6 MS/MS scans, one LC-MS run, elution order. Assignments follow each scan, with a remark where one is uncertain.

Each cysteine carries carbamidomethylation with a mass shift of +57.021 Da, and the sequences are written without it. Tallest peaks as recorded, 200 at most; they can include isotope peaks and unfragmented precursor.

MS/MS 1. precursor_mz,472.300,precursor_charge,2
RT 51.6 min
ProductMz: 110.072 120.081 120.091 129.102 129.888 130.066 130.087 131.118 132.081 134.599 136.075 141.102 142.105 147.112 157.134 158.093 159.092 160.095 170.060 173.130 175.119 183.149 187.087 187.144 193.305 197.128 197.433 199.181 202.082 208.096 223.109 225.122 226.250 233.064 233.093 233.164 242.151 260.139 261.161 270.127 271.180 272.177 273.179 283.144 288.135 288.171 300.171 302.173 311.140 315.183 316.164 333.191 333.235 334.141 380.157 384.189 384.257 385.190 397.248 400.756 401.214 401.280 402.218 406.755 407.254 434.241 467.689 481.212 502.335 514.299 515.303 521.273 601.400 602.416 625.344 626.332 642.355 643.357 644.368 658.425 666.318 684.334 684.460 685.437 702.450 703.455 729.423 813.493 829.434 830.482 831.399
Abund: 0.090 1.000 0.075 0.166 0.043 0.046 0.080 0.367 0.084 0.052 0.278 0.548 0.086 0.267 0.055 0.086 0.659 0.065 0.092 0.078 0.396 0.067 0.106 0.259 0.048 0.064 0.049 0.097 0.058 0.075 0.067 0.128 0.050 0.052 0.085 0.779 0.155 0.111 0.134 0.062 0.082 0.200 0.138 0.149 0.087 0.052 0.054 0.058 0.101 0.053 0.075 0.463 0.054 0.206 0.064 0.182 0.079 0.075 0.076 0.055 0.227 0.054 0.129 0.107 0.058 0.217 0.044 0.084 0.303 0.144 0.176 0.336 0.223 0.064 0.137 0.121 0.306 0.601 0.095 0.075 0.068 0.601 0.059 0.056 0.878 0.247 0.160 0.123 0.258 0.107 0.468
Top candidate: LQTVTLLR - near certain, 99%
What each peak is: 158.093 y1-NH3 | 175.119 y1 | 225.122 b2-NH3 | 242.151 b2 | 271.180 y2-NH3 | 384.257 y3-NH3 | 401.280 y3 | 406.755 y7-H2O 2+ | 407.254 y7-H2O 2+ iso1 | 502.335 y4 | 601.400 y5 | 702.450 y6 | 703.455 y6 iso1 | 813.493 y7-NH3

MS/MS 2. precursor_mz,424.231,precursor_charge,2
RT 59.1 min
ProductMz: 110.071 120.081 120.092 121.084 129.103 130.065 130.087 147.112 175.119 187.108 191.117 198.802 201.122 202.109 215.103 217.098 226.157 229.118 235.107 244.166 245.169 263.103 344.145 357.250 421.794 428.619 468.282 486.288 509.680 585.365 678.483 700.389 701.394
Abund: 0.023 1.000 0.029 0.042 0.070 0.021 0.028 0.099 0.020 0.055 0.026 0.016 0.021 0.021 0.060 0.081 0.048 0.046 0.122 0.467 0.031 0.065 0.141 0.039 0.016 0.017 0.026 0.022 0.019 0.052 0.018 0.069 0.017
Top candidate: FDVELPK - near certain, 99%
What each peak is: 120.081 imm F | 121.084 imm F iso1 | 129.103 y1-H2O | 130.087 y1-NH3 | 147.112 y1 | 187.108 internal DV-CO | 201.122 internal VE-CO | 215.103 internal DV | 226.157 y2-H2O | 229.118 internal VE | 235.107 a2 | 244.166 y2 | 245.169 y2 iso1 | 263.103 b2 | 344.145 internal DVE | 357.250 y3 | 468.282 y4-H2O | 486.288 y4 | 585.365 y5 | 700.389 y6 | 701.394 y6 iso1

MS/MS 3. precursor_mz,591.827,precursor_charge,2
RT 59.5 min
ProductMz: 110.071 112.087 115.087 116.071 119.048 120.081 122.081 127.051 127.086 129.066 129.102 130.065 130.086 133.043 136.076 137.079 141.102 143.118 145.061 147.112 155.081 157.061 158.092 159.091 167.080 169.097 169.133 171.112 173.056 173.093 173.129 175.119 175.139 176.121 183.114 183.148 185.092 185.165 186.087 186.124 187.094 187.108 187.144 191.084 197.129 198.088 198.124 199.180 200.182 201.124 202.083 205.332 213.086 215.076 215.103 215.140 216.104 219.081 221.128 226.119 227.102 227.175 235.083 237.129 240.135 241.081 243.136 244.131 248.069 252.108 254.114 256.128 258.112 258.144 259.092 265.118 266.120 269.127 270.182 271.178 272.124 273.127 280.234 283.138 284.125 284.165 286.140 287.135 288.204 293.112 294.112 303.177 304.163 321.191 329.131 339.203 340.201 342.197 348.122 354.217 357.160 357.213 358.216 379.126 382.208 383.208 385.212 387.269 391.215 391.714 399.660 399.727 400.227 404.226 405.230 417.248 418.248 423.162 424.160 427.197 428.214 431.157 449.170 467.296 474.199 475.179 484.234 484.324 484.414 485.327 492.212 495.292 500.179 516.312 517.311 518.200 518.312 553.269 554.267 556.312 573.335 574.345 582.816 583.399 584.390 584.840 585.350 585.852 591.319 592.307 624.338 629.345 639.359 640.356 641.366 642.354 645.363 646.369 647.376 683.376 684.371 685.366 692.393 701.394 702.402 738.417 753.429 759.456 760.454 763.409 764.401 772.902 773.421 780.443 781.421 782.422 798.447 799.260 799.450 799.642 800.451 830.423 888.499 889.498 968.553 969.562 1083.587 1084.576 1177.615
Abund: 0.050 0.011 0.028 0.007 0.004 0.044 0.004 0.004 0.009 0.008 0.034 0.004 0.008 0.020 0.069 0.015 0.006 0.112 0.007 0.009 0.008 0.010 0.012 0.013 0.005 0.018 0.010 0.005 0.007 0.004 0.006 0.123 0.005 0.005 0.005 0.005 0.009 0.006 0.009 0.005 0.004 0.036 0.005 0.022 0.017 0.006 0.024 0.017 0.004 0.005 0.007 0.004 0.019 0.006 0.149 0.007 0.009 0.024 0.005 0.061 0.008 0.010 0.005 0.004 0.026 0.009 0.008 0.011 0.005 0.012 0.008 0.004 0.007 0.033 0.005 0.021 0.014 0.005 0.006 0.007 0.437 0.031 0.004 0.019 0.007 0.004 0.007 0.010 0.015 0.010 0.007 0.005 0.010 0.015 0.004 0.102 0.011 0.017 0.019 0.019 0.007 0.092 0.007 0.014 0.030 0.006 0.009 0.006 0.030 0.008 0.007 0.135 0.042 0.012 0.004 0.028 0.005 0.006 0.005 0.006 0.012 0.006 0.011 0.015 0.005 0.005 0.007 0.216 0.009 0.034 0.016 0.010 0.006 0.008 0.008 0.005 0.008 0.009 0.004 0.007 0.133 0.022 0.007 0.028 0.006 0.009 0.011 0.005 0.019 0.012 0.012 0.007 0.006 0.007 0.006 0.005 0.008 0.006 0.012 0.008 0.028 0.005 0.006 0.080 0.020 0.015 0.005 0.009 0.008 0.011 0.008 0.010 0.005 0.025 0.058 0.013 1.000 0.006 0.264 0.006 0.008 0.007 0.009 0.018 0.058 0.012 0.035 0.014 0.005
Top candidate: VDGIPQGVLER - near certain, 99%
What each peak is: 112.087 imm R-NH3 | 143.118 internal GI-CO | 145.061 internal DG-CO | 158.092 y1-NH3 | 171.112 internal GI | 173.056 internal DG | 175.119 y1 | 176.121 y1 iso1 | 186.087 internal QG | 187.108 a2 | 198.124 internal PQ-CO | 215.103 b2 | 215.140 internal LE-CO | 216.104 b2 iso1 | 226.119 internal PQ | 243.136 internal LE | 244.131 a3 | 254.114 b3-H2O | 270.182 internal GVL | 272.124 b3 | 273.127 b3 iso1 | 283.138 internal PQG | 286.140 internal DGI | 287.135 y2-NH3 | 304.163 y2 | 339.203 internal IPQ | 342.197 y6-H2O 2+ | 357.213 a4 | 358.216 a4 iso1 | 382.208 internal PQGV | 385.212 b4 | 391.215 y7-NH3 2+ | 391.714 y7-NH3 2+ iso1 | 399.727 y7 2+ | 400.227 y7 2+ iso1 | 417.248 y3 | 418.248 y3 iso1 | 495.292 internal PQGVL | 516.312 y4 | 556.312 y5-NH3 | 573.335 y5 | 582.816 precursor-H2O 2+ | 624.338 internal PQGVLE | 684.371 y6-NH3 | 701.394 y6 | 702.402 y6 iso1 | 780.443 y7-H2O | 781.421 y7-NH3 | 782.422 y7-NH3 iso1 | 798.447 y7 | 799.450 y7 iso1 | 800.451 y7 iso2 | 968.553 y9 | 969.562 y9 iso1 | 1083.587 y10

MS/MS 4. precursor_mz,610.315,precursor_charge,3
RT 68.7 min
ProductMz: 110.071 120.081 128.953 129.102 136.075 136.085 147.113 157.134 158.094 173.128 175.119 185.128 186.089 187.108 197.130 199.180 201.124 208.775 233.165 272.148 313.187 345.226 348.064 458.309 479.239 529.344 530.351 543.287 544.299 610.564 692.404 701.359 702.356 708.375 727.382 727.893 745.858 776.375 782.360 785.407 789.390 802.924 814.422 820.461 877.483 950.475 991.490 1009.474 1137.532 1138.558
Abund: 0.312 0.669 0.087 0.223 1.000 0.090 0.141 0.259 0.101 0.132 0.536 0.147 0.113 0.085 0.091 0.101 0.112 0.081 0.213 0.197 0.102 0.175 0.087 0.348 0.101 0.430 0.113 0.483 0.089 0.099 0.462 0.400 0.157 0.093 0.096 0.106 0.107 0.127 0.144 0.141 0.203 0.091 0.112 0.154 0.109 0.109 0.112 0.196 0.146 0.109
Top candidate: FLDREQYGQYALAVR - near certain, 99%
What each peak is: 120.081 imm F | 136.075 imm Y | 157.134 internal AL-CO | 158.094 y1-NH3 | 175.119 y1 | 185.128 internal AL | 186.089 internal GQ | 233.165 a2 | 345.226 y3 | 458.309 y4 | 529.344 y5 | 530.351 y5 iso1 | 692.404 y6 | 727.382 y12 2+ | 776.375 y13-NH3 2+ | 789.390 b6 | 820.461 y7 | 877.483 y8 | 1009.474 b8 | 1137.532 b9

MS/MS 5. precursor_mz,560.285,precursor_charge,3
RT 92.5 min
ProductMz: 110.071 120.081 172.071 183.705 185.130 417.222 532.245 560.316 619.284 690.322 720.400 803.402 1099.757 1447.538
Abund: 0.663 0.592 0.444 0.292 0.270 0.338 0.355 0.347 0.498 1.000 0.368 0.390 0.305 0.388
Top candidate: NGIYN[Deamidated]ITVLASDQGGR - toss-up, 60%; or N[Deamidated]GIYNITVLASDQGGR - long shot, 30%
What each peak is for the first candidate: 172.071 b2 | 185.130 internal LA | 417.222 y4 | 532.245 y5 | 619.284 y6 | 690.322 y7 | 803.402 y8

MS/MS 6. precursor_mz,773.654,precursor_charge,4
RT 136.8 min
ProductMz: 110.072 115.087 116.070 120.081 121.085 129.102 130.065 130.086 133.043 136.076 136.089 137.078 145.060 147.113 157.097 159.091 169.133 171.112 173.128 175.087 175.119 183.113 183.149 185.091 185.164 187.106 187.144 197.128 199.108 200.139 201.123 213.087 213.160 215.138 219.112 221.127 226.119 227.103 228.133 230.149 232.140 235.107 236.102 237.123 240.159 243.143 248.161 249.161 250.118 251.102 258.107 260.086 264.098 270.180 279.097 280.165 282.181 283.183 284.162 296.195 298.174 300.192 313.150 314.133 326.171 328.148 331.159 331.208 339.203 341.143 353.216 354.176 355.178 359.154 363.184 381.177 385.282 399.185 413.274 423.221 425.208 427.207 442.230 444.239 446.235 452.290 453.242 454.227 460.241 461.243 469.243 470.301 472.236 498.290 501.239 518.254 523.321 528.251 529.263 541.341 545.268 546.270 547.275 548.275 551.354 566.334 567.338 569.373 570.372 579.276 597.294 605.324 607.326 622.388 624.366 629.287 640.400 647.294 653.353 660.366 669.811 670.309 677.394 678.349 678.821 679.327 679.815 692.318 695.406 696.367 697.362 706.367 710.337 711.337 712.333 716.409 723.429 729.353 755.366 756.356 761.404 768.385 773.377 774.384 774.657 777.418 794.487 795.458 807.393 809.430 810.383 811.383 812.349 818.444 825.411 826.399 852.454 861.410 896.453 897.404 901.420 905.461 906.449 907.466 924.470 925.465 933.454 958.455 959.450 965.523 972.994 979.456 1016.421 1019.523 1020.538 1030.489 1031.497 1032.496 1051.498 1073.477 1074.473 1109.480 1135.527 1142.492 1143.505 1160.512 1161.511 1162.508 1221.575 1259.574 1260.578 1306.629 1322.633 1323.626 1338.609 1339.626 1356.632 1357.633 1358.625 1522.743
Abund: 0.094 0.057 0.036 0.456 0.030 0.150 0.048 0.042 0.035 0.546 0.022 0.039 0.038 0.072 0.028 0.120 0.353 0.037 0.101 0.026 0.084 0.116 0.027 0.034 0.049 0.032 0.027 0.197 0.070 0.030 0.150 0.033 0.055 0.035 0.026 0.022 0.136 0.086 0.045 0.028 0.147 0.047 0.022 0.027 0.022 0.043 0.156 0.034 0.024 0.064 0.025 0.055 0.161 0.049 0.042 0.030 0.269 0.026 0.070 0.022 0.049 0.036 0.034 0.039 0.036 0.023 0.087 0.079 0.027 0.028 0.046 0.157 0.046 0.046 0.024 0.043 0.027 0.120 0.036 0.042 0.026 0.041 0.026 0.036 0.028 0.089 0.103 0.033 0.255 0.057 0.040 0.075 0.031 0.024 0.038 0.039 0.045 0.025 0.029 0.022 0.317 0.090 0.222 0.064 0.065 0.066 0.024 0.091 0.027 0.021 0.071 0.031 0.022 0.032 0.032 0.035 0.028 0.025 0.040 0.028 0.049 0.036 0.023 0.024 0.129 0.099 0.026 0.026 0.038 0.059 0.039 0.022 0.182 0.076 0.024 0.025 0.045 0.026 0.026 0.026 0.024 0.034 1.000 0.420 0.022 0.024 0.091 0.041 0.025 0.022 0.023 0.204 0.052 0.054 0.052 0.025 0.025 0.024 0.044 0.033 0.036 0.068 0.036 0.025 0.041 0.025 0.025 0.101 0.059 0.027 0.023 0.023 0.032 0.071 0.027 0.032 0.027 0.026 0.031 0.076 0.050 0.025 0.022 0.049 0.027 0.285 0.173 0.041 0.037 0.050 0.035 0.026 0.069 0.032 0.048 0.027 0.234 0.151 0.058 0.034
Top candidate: VTVLGVATAPQQVLSN[Deamidated]GVPVSN[Deamidated]FTYSPDTK - toss-up, 55%; or VTVLGVATAPQQVLSNGVPVSN[Deamidated]FTYSPDTK via the M+1 peak - long shot, 35%
What each peak is for the first candidate: 116.070 y2-NH3 2+ | 120.081 imm F | 121.085 imm F iso1 | 129.102 y1-H2O | 130.086 y1-NH3 | 136.076 imm Y | 137.078 imm Y iso1 | 147.113 y1 | 157.097 internal GV | 169.133 internal VP-CO | 171.112 internal LG | 173.128 a2 | 183.113 b2-H2O | 185.091 internal SP | 185.164 internal VL-CO | 187.106 internal VS | 197.128 internal VP | 200.139 internal QV-CO | 201.123 b2 | 213.087 internal PD | 213.160 internal VL | 226.119 internal PQ | 228.133 internal QV | 230.149 y2-H2O | 248.161 y2 | 251.102 internal YS | 260.086 internal SN[Deamidated]G | 270.180 internal VLG | 282.181 b3-H2O | 283.183 b3-H2O iso1 | 284.162 internal PVS | 296.195 internal VPV | 300.192 b3 | 314.133 internal PDT | 353.216 internal GVPV | 354.176 internal PQQ | 355.178 internal PQQ iso1 | 359.154 internal SN[Deamidated]GV | 363.184 y3 | 385.282 a4 | 399.185 internal PVSN[Deamidated] | 413.274 b4 | 442.230 y4-H2O | 452.290 b5-H2O | 460.241 y4 | 461.243 y4 iso1 | 470.301 b5 | 529.263 y5-H2O | 547.275 y5 | 548.275 y5 iso1 | 551.354 b6-H2O | 566.334 internal PQQVL | 567.338 internal PQQVL iso1 | 622.388 b7-H2O | 640.400 b7 | 669.811 y12-H2O 2+ | 670.309 y12-H2O 2+ iso1 | 678.821 y12 2+ | 679.327 y12 2+ iso1 | 692.318 y6-H2O | 710.337 y6 | 711.337 y6 iso1 | 811.383 y7 | 958.455 y8 | 959.450 y8 iso1 | 1073.477 y9 | 1074.473 y9 iso1 | 1142.492 y10-H2O | 1143.505 y10-H2O iso1 | 1160.512 y10 | 1161.511 y10 iso1 | 1162.508 y10 iso2 | 1259.574 y11 | 1260.578 y11 iso1 | 1338.609 y12-H2O | 1356.632 y12 | 1357.633 y12 iso1 | 1358.625 y12 iso2

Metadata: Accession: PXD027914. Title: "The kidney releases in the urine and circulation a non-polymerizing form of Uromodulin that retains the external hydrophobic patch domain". Sample organism: Homo sapiens. Sample conditions: material: urine; method: Orbitrap Exploris 480, FAIMS 3 compensation voltages, 180 min gradient. Cleavage enzyme: trypsin. These are HCD spectra.